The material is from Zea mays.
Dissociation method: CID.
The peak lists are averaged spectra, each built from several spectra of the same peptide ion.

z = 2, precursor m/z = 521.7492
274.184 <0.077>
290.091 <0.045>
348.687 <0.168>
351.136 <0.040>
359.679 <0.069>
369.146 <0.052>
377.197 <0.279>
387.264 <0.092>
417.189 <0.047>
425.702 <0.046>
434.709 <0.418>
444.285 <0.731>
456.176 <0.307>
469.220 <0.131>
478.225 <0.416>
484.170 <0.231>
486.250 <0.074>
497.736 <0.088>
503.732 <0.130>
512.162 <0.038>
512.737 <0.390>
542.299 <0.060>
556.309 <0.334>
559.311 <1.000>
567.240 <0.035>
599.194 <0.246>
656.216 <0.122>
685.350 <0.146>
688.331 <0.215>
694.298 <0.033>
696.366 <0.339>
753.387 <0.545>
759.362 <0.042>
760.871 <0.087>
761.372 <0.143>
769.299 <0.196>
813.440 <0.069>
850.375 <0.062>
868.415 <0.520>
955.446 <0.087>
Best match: SSDGHDGIVR
Probability: 0.99
Mods: none; Molecular formula: C41H67N15O17; Theoretical neutral mass: 1041.4839 Da; Residues whose order the peaks leave open: V9-R10
Peak annotations:
- 274.18: y2
- 290.09: b3
- 348.69: y6++
- 377.20: y7++
- 387.26: y3
- 425.70: y8-H2O++
- 434.71: y8++
- 444.29: y4
- 456.18: a5
- 469.22: y9-H2O++
- 478.23: y9++
- 484.17: b5
- 512.74: precursor-H2O++
- 559.31: y5
- 599.19: b6
- 656.22: b7
- 696.37: y6
- 753.39: y7
- 769.30: b8
- 868.42: y8
- 955.45: y9